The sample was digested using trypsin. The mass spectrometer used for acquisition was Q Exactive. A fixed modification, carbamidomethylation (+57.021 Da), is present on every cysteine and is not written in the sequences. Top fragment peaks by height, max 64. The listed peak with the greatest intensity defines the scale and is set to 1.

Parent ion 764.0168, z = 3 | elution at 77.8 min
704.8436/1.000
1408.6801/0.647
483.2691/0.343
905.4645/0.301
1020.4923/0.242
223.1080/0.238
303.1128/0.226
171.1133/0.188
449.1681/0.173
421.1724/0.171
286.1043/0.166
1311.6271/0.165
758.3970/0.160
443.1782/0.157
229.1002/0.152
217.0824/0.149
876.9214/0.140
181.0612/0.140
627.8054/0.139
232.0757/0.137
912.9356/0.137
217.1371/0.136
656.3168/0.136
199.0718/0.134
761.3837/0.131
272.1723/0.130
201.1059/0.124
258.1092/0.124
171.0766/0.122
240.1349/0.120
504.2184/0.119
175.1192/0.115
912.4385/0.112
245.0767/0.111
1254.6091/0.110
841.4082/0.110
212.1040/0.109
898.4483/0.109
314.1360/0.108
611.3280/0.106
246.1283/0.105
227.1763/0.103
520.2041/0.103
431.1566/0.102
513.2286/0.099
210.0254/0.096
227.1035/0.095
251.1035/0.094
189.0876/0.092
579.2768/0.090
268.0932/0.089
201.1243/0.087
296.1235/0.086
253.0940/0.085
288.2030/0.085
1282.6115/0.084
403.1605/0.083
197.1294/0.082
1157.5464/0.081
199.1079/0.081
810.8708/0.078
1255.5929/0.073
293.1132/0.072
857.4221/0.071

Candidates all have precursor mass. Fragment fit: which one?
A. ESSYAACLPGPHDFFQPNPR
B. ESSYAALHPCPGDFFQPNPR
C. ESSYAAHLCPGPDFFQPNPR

A, namely ESSYAACLPGPHDFFQPNPR. The matched b and y ions number 20 for A, 11 for B and 11 for C.

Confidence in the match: 0.99
What each peak is:
704.8436	y12++
1408.6801	y12
483.2691	y4
905.4645	y7
1020.4923	y8
223.1080	int SY-CO
303.1128	int AAC
449.1681	b4-H2O
286.1043	b3-H2O
1311.6271	y11
758.3970	y6
217.0824	b2
876.9214	y15++
627.8054	y10++
232.0757	int AC
912.9356	y16++ isotope
656.3168	y11++
199.0718	b2-H2O
761.3837	y13++
272.1723	y2
504.2184	int PGPHD
175.1192	y1
912.4385	y16++
1254.6091	y10
841.4082	y14++
212.1040	int PN
611.3280	y5
520.2041	b5-H2O
251.1035	int SY
189.0876	a2
579.2768	y9++
253.0940	int HD
1157.5464	y9